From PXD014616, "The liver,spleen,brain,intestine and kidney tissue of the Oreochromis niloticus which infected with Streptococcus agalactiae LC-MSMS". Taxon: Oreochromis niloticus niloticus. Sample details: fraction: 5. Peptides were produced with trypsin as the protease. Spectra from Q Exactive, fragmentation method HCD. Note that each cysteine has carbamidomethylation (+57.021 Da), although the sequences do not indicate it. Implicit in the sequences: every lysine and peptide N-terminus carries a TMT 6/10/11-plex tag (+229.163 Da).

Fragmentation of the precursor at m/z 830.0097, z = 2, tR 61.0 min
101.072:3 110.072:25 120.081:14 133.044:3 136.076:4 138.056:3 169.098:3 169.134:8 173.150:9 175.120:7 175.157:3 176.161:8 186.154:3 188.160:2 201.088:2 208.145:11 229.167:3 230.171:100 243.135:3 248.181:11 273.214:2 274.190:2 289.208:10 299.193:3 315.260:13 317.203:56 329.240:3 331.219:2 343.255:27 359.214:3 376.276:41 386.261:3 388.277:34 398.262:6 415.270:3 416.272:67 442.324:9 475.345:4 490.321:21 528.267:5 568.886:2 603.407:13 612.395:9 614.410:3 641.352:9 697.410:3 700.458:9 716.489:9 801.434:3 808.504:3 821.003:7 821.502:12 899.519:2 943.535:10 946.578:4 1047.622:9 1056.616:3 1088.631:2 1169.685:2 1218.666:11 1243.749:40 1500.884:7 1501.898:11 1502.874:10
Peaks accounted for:
376.276  y1
490.321  y2
603.407  y3
716.489  y4
946.578  y6
1047.622  y7
1243.749  y9
317.203  b1
416.272  b2
612.395  b4
943.535  b7
1056.616  b8
398.262  b2-H2O
289.208  a1
388.277  a2
821.003  precursor-H2O++
821.502  precursor-NH3++
243.135  int. EL
528.267  int. PVTTE
641.352  int. PVTTEL
230.171  tag ion
Peptide: SVPVTTELLNK (prob. 99%)
Modifications: only the fixed ones; Molecular formula: C69[13C]8H133N15[15N]2O22; Calculated monoisotopic mass: 1658.0020 Da; Mass error: +1.7 ppm; Matched intensity: 64%; Backbone bonds with an ion: 8 of 10; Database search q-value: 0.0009; Taxon: Oreochromis niloticus; Stretches of unproven order: P3-V4, T6-E7